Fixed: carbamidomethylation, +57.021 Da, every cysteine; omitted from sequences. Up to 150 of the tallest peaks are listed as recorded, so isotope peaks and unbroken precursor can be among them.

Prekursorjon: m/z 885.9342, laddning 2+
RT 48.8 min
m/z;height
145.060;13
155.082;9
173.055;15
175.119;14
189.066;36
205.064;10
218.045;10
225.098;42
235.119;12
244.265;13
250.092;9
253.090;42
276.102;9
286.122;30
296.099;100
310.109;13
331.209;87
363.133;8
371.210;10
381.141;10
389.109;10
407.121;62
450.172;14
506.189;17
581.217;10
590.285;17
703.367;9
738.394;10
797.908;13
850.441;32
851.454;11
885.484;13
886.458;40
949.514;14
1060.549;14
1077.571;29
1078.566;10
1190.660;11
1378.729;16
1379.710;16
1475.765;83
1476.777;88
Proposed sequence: [Carbamyl]-DHPGMIQVFLGSDGVR
Est. probability: 80%
Measured neutral mass: 1769.854 Da
Annotation: 145.060 [int. GS]; 155.082 [int. PG]; 173.055 [int. DG]; 175.119 [y1]; 235.119 [int. HP]; 286.122 [int. PGM]; 296.099 [b2]; 331.209 [y3]; 450.172 [b4]; 581.217 [b5]; 590.285 [y6]; 703.367 [y7]; 738.394 [y14++]; 797.908 [y15-H2O++]; 850.441 [y8]; 949.514 [y9]; 1060.549 [y10-NH3]; 1077.571 [y10]; 1078.566 [y10 isotope]; 1190.660 [y11]; 1378.729 [y13]; 1475.765 [y14]; 1476.777 [y14 isotope]

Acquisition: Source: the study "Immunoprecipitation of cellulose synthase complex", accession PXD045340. Sample: Arabidopsis thaliana. Sample conditions: material: seedlings; genotype: expressing LTi6b-GFP; treatment: control bait LTi6b-GFP; time: 10 days old; extract: GFP-Trap immunoprecipitation, on-bead trypsin digest. Cleaved with trypsin. Acquisition details: instrument Q Exactive, fragmentation HCD.